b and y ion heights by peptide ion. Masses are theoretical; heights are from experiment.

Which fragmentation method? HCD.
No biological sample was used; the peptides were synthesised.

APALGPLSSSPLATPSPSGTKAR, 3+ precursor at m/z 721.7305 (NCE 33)
169.097 180 b2
175.119 167 y1
240.134 199 b3
353.218 72 b4
358.706 352 y7^2
402.222 112 y8^2
410.240 64 b5
450.749 278 y9^2
501.272 133 y10^2
532.320 52 y5
619.352 63 y6
620.377 67 b7
641.859 52 y13^2
716.405 414 y7
794.441 30 b9
803.437 130 y8
877.476 86 y18^2
881.473 238 b10
900.490 999 y9
905.987 118 y19^2
962.529 44 y20^2
1001.537 209 y10
1072.575 116 y11
1091.609 106 b12
1162.647 57 b13
1282.711 82 y13

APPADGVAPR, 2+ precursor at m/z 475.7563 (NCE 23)
169.097 444 b2
266.150 28 b3
272.172 16 y2
337.187 23 b4
343.209 29 y3
391.711 290 y8^2
440.238 602 y9^2
442.277 5 y4
452.214 31 b5
499.299 56 y5
509.235 4 b6
608.304 21 b7
614.326 48 y6
679.341 14 b8
685.363 46 y7
782.416 999 y8
879.468 4 y9

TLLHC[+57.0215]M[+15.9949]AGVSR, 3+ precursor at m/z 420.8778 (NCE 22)
175.119 6 y1
181.113 1 y3^2
209.624 1 y4^2
215.139 120 b2
262.151 27 y2
313.160 4 b5^2
318.660 6 y6^2
328.223 1 b3
361.219 29 y3
386.678 28 b6^2
398.676 23 y7^2
418.241 100 y4
422.196 18 b7^2
450.707 7 b8^2
465.282 6 b4
467.205 153 y8^2
489.278 52 y5
523.747 999 y9^2
580.289 132 y10^2
625.313 3 b5
636.313 13 y6
772.348 6 b6
796.344 80 y7
843.385 2 b7
900.407 5 b8
933.403 3 y8

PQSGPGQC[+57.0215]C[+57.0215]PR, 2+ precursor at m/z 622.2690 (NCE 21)
226.119 810 b2
272.172 83 y2
313.151 248 b3
370.172 157 b4
432.202 73 y3
509.713 103 y9^2
573.743 212 y10^2
592.233 131 y4
652.305 74 b7
720.292 29 y5
812.336 42 b8
874.366 263 y7
931.387 235 y8
972.366 27 b9
1018.419 999 y9
1146.478 18 y10

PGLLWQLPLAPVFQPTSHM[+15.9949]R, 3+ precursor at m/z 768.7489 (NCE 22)
155.081 47 b2
175.119 44 y1
268.166 187 b3
322.154 28 y2
372.677 297 y6^2
381.250 282 b4
436.706 71 y7^2
510.240 195 y8^2
567.329 253 b5
608.301 444 y10^2
695.388 200 b6
744.346 837 y6
748.888 999 y13^2
805.430 379 y14^2
808.472 537 b7
869.459 420 y15^2
872.404 157 y7
962.499 456 y16^2
1018.608 97 b9
1019.041 94 y17^2
1089.646 395 b10
1215.594 107 y10
1285.767 151 b12
1432.835 42 b13

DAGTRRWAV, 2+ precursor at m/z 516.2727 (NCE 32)
118.086 48 y1
187.071 76 b2
189.123 41 y2
244.093 14 b3
329.175 61 b6^2
344.206 13 y5^2
345.140 6 b4
375.203 5 y3
422.215 19 b7^2
423.241 28 y7^2
457.733 51 b8^2
458.759 999 y8^2
501.242 14 b5
531.304 28 y4
657.343 19 b6

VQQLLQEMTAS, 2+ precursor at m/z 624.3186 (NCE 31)
106.050 267 y1
177.087 736 y2
228.134 999 b2
278.135 203 y3
356.193 913 b3
469.277 643 b4
582.361 643 b5
666.276 103 y6
710.420 331 b6
839.462 855 b7

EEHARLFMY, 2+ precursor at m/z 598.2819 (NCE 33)
182.081 999 y1
259.092 50 b2
312.148 94 b5^2
313.122 286 y2
368.690 96 b6^2
396.151 87 b3
442.225 129 b7^2
469.239 249 y7^2
507.745 73 b8^2
623.290 88 b5
729.375 158 y5
736.374 142 b6
800.412 395 y6
883.442 193 b7
937.471 192 y7
1014.483 122 b8

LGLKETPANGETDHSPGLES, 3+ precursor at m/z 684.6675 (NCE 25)
106.050 137 y1
171.113 37 b2
235.092 215 y2
284.197 11 b3
370.221 22 b7^2
405.740 30 b8^2
412.292 26 b4
462.761 61 b9^2
491.272 88 b10^2
502.251 90 y5
541.334 45 b5
555.793 31 b11^2
589.283 21 y6
606.317 15 b12^2
642.382 197 b6
732.360 70 b14^2
775.876 210 b15^2
810.472 139 b8
824.402 40 b16^2
841.369 35 y8
852.913 844 b17^2
909.455 999 b18^2
942.416 92 y9
973.976 297 b19^2
981.536 27 b10
1071.459 13 y10
1128.480 44 y11
1326.654 18 b13
1463.713 15 b14
1550.745 17 b15

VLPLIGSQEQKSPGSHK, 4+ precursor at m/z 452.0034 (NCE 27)
147.113 37 y1
213.160 247 b2
263.143 28 y5^2
284.172 18 y2
290.159 4 y8^3
306.659 8 y6^2
310.213 26 b3
370.706 17 y7^2
371.204 16 y3
375.860 4 y10^3
423.297 35 b4
423.878 31 y12^3
428.225 31 y4
434.735 43 y8^2
461.572 65 y13^3
499.257 84 y9^2
499.267 84 y14^3
525.278 139 y5
531.618 999 y15^3
563.286 23 y10^2
569.313 24 y16^3
606.802 56 y11^2
612.310 84 y6
635.313 424 y12^2
691.855 669 y13^2
740.405 35 y7
748.397 195 y14^2
868.464 18 y8
997.506 8 y9

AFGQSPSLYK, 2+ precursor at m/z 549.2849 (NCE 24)
147.113 38 y1
219.113 333 b2
276.134 58 b3
310.176 54 y2
404.193 54 b4
411.721 15 y7^2
423.260 10 y3
440.232 22 y8^2
491.225 37 b5
510.292 11 y4
513.766 159 y9^2
607.345 167 y5
694.377 327 y6
788.394 13 b8
822.436 80 y7
879.457 999 y8
951.457 18 b9
1026.526 13 y9

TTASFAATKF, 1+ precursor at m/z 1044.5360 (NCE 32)
203.103 332 b2
274.140 311 b3
294.181 999 y2
361.172 524 b4
395.229 868 y3
466.266 827 y4
508.240 303 b5
537.303 927 y5
579.277 666 b6
650.314 377 b7
684.372 516 y6
751.362 207 b8
771.404 427 y7
842.441 288 y8
879.457 215 b9